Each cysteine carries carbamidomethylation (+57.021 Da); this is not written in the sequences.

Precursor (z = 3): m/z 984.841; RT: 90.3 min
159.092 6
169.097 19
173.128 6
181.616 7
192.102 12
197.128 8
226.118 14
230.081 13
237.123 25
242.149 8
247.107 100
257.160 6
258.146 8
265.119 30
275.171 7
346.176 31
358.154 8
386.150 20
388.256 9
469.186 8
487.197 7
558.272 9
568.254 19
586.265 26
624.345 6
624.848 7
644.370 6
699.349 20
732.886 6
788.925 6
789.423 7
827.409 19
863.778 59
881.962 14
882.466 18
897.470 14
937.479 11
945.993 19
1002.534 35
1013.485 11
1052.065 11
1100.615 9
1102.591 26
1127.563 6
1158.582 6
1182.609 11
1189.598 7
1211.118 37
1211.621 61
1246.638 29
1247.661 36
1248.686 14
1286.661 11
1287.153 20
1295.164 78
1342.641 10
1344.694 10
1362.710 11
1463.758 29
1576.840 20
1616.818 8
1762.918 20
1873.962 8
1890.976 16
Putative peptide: YTVPAGCTVIQWITDFSNRVQQLQK [99%]
Modifications: only the fixed ones | Elemental formula: C132H206N36O39S | Calculated mass: 2951.4964 Da | Protein match: Dynein heavy chain, cytoplasmic (Dhc64C, P37276) | Residues: 4457-4481 | Taxon: Drosophila melanogaster | Measured neutral mass: 2951.501 Da | Stretches of unproven order: Y1-T2, S17-V20, Q24-K25
Peak identities: 159.092 imm W, 169.097 internal-PA, 197.128 internal-VP, 226.118 internal-PAG, 237.123 a2, 242.149 internal-IQ, 247.107 b2-H2O, 257.160 y2-H2O, 258.146 y2-NH3, 265.119 b2, 275.171 y2, 346.176 b3-H2O, 386.150 internal-PAGC, 388.256 y3, 487.197 internal-PAGCT, 586.265 internal-PAGCTV, 624.345 y10^2, 624.848 y10^2+i, 644.370 y5, 788.925 y13^2, 789.423 y13^2+i, 863.778 y22^3, 881.962 y14^2, 882.466 y14^2+i, 937.479 y15-NH3^2, 945.993 y15^2, 1002.534 y16^2, 1052.065 y17^2, 1100.615 y9, 1102.591 y18^2, 1182.609 y19^2, 1211.118 y20^2, 1211.621 y20^2+i, 1246.638 y21^2, 1286.661 y22-NH3^2, 1287.153 y22-NH3^2+i, 1295.164 y22^2, 1344.694 y23^2, 1362.710 y11, 1463.758 y12, 1576.840 y13, 1762.918 y14, 1873.962 y15-NH3, 1890.976 y15

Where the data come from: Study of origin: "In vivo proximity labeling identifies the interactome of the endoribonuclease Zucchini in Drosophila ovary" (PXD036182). Sample source (organism): Drosophila melanogaster. For digestion, trypsin was used. For these measurements the instrument was Orbitrap Eclipse and fragmentation was done by HCD.